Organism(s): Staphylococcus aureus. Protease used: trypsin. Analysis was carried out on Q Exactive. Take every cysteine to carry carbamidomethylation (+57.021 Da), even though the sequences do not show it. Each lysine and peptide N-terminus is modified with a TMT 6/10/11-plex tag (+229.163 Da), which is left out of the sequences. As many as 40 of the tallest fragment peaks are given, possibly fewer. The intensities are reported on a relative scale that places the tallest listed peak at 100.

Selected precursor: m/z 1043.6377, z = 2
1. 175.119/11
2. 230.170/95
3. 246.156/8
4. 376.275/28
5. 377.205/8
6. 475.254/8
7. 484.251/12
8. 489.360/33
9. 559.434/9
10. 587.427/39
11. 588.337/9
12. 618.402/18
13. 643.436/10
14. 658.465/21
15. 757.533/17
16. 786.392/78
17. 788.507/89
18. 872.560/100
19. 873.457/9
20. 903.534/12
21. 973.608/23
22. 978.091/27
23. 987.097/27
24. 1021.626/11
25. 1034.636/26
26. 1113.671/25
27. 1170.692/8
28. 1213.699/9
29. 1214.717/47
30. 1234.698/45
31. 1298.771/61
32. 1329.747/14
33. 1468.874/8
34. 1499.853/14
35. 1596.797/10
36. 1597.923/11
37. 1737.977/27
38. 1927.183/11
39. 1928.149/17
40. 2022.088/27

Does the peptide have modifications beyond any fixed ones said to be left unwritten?
No, none to report.

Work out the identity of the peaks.
489.360 y2 +KL, 618.402 y3 +E, 788.507 y5 +GI, 903.534 y6 +D, 1113.671 y8 +PI, 1214.717 y9 +T, 1329.747 y10 +D, 1499.853 y12 +AV, 587.427 b1 +K, 658.465 b2 +A, 757.533 b3 +V, 872.560 b4 +D, 973.608 b5 +T, 1298.771 b8 +PID, 1468.874 b10 +GI, 1597.923 b11 +E, 978.091 b12^2 +K, 559.434 a1, 1034.636 precursor-18^2, 230.170 tag ion

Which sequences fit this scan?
{"KAVDTPIDGIEKL": "confident"}

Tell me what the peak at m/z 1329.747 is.
The ion at m/z 1329.747 is y10, corresponding to the last 10 residues (DTPIDGIEKL), charge 1+.

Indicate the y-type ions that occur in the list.
y2, y3, y5, y6, y8, y9, y10 and y12.